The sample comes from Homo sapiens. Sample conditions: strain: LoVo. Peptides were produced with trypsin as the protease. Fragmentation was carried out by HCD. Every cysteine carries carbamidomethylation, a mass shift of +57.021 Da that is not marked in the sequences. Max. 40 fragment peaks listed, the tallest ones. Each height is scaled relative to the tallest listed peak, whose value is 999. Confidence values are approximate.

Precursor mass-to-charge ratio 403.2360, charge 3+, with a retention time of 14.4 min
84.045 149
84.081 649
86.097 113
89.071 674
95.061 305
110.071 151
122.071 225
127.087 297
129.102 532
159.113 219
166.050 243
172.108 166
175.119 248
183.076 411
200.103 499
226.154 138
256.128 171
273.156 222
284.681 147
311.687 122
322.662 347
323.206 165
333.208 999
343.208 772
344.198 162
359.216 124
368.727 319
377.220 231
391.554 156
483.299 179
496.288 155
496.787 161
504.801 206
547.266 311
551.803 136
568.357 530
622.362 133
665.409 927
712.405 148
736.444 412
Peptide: (+43.01)-AQTKAPPKPAR (98%)
Mods: carbamylation on the N-terminus | Formula: C52H90N18O15 | Theoretical neutral mass: 1206.6833 Da | Share of listed intensity explained: 46% | Source protein: Nucleolar and coiled-body phosphoprotein 1 (NOLC1, Q14978) | Neutral mass: 1206.686 Da | Order taken from the database: A1-Q2, T3-K4, P7-K8, P9-A10
Peak labels:
175.119	y1 +R
343.208	y3 +PA
172.108	y3^2
568.357	y5 +PK
284.681	y5^2
665.409	y6 +P
333.208	y6^2
736.444	y7 +A
368.727	y7^2
483.299	y9^2 +TK
323.206	internal PPK
84.045	imm(Q-NH3)
84.081	imm(K-NH3)